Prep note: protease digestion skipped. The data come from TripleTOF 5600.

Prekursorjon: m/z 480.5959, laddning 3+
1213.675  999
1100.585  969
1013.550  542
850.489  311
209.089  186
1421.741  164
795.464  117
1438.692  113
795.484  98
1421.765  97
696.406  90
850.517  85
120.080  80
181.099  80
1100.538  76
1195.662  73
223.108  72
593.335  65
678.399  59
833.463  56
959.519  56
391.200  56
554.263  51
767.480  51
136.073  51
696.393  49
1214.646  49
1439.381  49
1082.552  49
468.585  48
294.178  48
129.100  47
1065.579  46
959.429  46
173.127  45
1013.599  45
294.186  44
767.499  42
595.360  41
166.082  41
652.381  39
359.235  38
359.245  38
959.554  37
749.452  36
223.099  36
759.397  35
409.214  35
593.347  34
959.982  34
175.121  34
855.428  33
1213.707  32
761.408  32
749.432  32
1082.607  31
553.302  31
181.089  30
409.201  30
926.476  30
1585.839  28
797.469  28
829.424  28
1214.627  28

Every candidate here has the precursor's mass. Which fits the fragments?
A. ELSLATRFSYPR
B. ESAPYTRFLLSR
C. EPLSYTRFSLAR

Chosen: C (EPLSYTRFSLAR).

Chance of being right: 99%
Peak labels: 175.121 (y1) | 359.245 (y3) | 593.335 (y5) | 749.432 (y6) | 850.489 (y7) | 1013.550 (y8) | 1100.585 (y9) | 1213.675 (y10) | 833.463 (y7-NH3) | 1082.552 (y9-H2O) | 1195.662 (y10-H2O) | 209.089 (b2-H2O) | 409.214 (b4-H2O) | 829.424 (b7-H2O) | 120.080 (immonium F) | 136.073 (immonium Y)